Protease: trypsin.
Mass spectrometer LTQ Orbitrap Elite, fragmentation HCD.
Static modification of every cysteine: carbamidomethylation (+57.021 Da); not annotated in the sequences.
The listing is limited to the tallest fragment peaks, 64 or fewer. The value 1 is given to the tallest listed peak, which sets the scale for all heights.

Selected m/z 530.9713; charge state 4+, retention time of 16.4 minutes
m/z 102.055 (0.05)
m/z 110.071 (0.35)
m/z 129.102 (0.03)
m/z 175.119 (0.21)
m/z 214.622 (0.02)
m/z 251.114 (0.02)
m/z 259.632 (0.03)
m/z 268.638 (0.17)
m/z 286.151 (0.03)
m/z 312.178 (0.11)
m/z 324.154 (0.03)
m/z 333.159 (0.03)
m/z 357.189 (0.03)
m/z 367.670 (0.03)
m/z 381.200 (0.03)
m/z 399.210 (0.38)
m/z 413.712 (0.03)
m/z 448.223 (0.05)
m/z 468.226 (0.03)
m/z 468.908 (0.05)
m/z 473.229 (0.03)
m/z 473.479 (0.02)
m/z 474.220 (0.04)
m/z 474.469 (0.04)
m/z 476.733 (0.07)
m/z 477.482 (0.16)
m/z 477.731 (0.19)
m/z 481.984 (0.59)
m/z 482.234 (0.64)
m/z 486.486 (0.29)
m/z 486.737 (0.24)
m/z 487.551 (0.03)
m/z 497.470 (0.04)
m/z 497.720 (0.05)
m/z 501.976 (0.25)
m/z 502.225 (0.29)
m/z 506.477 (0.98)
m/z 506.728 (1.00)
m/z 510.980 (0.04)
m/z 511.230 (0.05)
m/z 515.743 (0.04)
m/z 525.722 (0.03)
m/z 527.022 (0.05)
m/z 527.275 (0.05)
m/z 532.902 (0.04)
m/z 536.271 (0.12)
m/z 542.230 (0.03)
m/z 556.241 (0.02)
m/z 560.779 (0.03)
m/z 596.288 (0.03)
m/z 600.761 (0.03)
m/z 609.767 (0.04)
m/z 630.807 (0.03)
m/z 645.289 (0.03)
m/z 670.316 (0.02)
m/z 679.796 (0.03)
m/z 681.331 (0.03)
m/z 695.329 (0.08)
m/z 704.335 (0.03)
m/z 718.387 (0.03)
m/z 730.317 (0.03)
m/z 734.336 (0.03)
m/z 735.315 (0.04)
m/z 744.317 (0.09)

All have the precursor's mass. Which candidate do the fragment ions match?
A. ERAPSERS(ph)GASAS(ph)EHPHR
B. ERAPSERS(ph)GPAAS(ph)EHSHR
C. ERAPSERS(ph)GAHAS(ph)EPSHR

B
How many b and y ions does each candidate match? 7 for A, 13 for B and 8 for C.

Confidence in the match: high
Lower-ranked matches: ERAPS(ph)ERSGPAAS(ph)EHSHR (very low)
Peak annotations, taking the likeliest candidate: {"175.119": "y1 +R", "312.178": "y2 +H", "399.210": "y3 +S", "536.271": "y4 +H", "268.638": "y4^2", "333.159": "y5^2 +E", "286.151": "b2 +ER", "357.189": "b3 +A", "670.316": "b6 +PSE", "413.712": "b7^2 +R", "525.722": "b9^2 +S(ph)G", "609.767": "b11^2 +PA", "645.289": "b12^2 +A", "381.200": "y3-H2O", "259.632": "y4-H2O^2", "324.154": "y5-H2O^2", "734.336": "y6-H3PO4", "367.670": "y6-H3PO4^2", "515.743": "y10-H3PO4^2", "448.223": "b8-H3PO4^2", "476.733": "b9-H3PO4^2", "560.779": "b11-H3PO4^2", "600.761": "b11-H2O^2", "679.796": "b13-H3PO4^2", "744.317": "b14-H3PO4^2", "102.055": "a1", "506.477": "p-H3PO4^4", "110.071": "imm. H", "506.728": "p-H3PO4^4 isotope"}